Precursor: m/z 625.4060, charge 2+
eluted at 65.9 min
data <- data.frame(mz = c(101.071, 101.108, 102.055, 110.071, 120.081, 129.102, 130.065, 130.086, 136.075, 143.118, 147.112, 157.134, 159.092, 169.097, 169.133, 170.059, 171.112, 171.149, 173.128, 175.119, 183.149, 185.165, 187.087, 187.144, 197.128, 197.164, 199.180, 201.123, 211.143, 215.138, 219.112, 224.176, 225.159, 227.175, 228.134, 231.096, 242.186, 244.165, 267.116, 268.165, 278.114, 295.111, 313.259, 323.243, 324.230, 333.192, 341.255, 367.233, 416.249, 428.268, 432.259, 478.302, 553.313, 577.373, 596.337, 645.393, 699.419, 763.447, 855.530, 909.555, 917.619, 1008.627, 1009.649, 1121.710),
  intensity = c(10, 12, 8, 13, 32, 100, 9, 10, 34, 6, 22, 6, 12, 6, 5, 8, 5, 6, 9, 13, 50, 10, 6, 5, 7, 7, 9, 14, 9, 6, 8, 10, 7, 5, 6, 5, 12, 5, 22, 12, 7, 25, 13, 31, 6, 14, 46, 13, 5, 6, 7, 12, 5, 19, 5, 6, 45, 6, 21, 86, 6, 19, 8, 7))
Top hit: KLVPIPAVVWK (prob. 99%)
Matched intensity: 55%
Backbone bonds with an ion: 7 of 10
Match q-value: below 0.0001
Order taken from the database: P4-I5, P6-V8
Marked peaks: 101.108 (a1); 129.102 (y1-H2O); 130.086 (y1-NH3); 147.112 (y1); 159.092 (immonium W); 224.176 (b2-H2O); 225.159 (b2-NH3); 242.186 (b2); 268.165 (int PAV); 313.259 (a3); 323.243 (b3-H2O); 324.230 (b3-NH3); 333.192 (y2); 341.255 (b3); 367.233 (int PAVV); 432.259 (y3); 478.302 (int PIPAV); 553.313 (int PAVVW); 577.373 (int PIPAVV); 699.419 (y6); 909.555 (y8); 917.619 (b9); 1008.627 (y9); 1121.710 (y10)

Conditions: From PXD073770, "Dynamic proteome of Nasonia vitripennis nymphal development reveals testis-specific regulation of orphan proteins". The sample was prepared from Nasonia vitripennis. Proteins were subjected to digestion with trypsin. MS used: Q Exactive HF.